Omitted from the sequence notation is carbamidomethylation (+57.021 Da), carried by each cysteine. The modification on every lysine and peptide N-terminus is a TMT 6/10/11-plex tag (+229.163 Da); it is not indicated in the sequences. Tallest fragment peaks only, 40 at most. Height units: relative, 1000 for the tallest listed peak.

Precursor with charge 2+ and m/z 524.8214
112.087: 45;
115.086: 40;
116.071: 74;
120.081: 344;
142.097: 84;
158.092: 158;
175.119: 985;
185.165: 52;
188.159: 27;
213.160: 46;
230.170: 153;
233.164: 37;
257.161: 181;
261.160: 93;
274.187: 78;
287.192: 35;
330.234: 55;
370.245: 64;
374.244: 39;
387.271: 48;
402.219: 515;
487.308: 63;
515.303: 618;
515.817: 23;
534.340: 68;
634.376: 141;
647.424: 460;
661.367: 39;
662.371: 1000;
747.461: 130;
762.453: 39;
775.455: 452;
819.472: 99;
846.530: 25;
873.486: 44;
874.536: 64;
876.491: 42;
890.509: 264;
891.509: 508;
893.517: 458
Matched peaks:
175.119 → y1 +R
274.187 → y2 +V
387.271 → y3 +L
534.340 → y4 +F
647.424 → y5 +I
762.453 → y6 +D
287.192 → b1 +G
402.219 → b2 +D
515.303 → b3 +I
662.371 → b4 +F
775.455 → b5 +L
158.092 → y1-NH3
257.161 → y2-NH3
370.245 → y3-NH3
487.308 → a3
634.376 → a4
747.461 → a5
515.817 → prec-H2O^2+
185.165 → LV-CO internal
213.160 → LV internal
233.164 → IF-CO internal
261.160 → IF internal
374.244 → IFL internal
112.087 → Imm-R-NH3
120.081 → Imm-F
230.170 → intact tag
Sequences that fit:
- GDIFLVR, probability 65%
- GDLFLVR, probability 30%
Precursor neutral mass: 1047.628 Da

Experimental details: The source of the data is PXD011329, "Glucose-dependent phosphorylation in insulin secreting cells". Sample: Rattus norvegicus. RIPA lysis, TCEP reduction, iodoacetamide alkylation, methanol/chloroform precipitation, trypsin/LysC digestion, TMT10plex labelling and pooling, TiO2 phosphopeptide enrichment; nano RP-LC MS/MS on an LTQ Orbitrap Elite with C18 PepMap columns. Recorded for this sample: strain: INS-1E; material: cell lysate; medium: Krebs-Ringer bicarbonate HEPES buffer; multiplexed conditions: high glucose 16.7 mM and low glucose 2.5 mM at 5, 30 and 60 min. Cleavage enzyme: trypsin. MS instrument: LTQ Orbitrap Elite.